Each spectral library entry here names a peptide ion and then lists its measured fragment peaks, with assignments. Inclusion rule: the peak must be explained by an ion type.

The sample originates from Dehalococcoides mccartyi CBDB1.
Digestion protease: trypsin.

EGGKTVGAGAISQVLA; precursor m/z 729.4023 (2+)
185.165:146 int(VL-CO)
203.139:600 y2
213.160:199 int(VL)
216.098:442 a3
228.134:70 int(QV)
302.208:117 y3
311.171:71 int(ISQ-H2O)
315.167:456 int(SQV)
329.181:122 int(ISQ)
354.177:63 b4-H2O
405.708:134 b10-H2O++
414.715:200 b10++
428.250:213 int(ISQV)
430.265:72 y4
462.251:225 b11-H2O++
471.257:433 b11++
473.236:70 b5
505.767:322 b12-H2O++
514.776:226 b12++
517.299:86 y5
554.295:232 b6-H2O
569.797:693 b13-H2O++
572.303:334 b6
578.802:701 b13++
619.331:460 b14-H2O++
628.337:999 b14++
629.326:64 b7
675.875:99 b15-H2O++
682.355:110 b8-H2O
700.364:235 b8
757.386:96 b9
810.412:383 b10-H2O
828.422:709 b10
886.497:79 y10
923.496:416 b11-H2O
941.506:745 b11
1010.524:191 b12-H2O
1028.542:222 b12
1138.586:284 b13-H2O
1156.597:587 b13
1237.653:226 b14-H2O
1255.666:553 b14
How sure: 99%

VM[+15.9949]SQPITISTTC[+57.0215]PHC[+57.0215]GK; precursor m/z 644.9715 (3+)
183.113:74 b2-CH4SO
183.149:171 int(PI-CO)
187.145:97 int(IT-CO)
204.134:65 y2
211.144:84 int(PI)
215.139:54 int(IT)
216.098:160 int(SQ)
247.111:472 b2
294.182:75 int(PIT-H2O)
312.192:179 int(PIT)
334.144:91 b3
363.134:102 int(M[+15.9949]SQ)
364.166:137 y3
426.235:52 int(SQPI)
430.181:52 y7++
444.191:132 b4-H2O
462.202:303 b4
501.223:110 y4
524.221:134 y9++
598.277:500 y5
631.289:141 y11++
672.343:93 b6
687.830:68 y12++
727.351:83 y13-H2O++
736.356:999 y13++
755.379:201 b7-H2O
758.307:161 y6
773.387:95 b7
791.879:129 y14-NH3++
843.901:260 y15++
859.357:278 y7
917.420:62 y16++
960.403:304 y8
1047.436:765 y9
1160.518:257 y10
1261.566:407 y11
1471.704:160 y13
How sure: 99%

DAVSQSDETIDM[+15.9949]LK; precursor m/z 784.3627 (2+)
147.113:98 y1
159.076:247 a2
187.072:432 b2
216.098:206 int(SQ)
286.140:400 b3
303.130:83 int(SQS)
355.163:75 b4-H2O
373.172:180 b4
407.232:149 y3
522.261:236 y4
589.277:75 y10-H2O++
632.789:88 y11-H2O++
633.280:82 y11-NH3++
635.341:93 y5
641.797:129 y11++
736.391:163 y6
775.360:108 p-H2O++
865.432:141 y7
980.462:316 y8
1003.491:96 y9-CH4SO
1067.497:999 y9
1195.551:179 y10
1218.585:186 y11-CH4SO
1264.571:126 y11-H2O
1265.548:133 y11-NH3
1282.583:919 y11
How sure: 99%